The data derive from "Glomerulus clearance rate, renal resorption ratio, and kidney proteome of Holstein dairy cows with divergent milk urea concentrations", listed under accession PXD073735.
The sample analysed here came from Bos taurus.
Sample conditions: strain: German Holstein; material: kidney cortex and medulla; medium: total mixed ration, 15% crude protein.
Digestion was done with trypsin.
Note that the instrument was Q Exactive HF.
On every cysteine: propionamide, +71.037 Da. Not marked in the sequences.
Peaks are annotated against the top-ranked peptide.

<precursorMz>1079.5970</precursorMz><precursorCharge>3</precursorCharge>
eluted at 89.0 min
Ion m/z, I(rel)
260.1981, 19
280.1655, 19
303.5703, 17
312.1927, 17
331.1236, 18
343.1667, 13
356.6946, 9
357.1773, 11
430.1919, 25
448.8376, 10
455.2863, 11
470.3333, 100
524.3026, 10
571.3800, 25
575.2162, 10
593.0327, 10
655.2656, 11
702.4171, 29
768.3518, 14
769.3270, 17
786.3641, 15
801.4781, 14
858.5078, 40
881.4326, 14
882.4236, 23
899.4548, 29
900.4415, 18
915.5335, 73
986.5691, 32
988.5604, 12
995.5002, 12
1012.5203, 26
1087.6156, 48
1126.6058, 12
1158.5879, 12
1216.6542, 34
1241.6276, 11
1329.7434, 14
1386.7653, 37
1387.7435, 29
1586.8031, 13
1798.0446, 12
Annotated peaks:
y(2) 260.20
y(4) 470.33
y(5) 571.38
y(6) 702.42
y(7) 801.48
y(8) 858.51
y(9) 915.53
y(10) 986.57
y(11) 1087.62
y(12) 1216.65
y(13) 1329.74
y(14) 1386.77
b(3) 331.12
b(4) 430.19
b(7) 786.36
b(8) 899.45
b(9) 1012.52
b(6)-H2O 655.27
b(7)-H2O 768.35
b(7)-NH3 769.33
b(8)-H2O 881.43
b(8)-NH3 882.42
b(9)-NH3 995.50
int TPL 312.19
int QDL 357.18
int DLLL 455.29
Likeliest peptide: SENVQDLLLLDVTPLSLGIETAGGVMTPLIK
Estimated confidence: 0.99
Modified residues: none | Error: +2.0 ppm | Intensity explained: 77% | Bond coverage: 17 of 30 | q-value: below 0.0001 | Neutral mass: 3235.769 Da | Order taken from the database: S1-N3, Q5-L7, L10-L17, P28-L29, I30-K31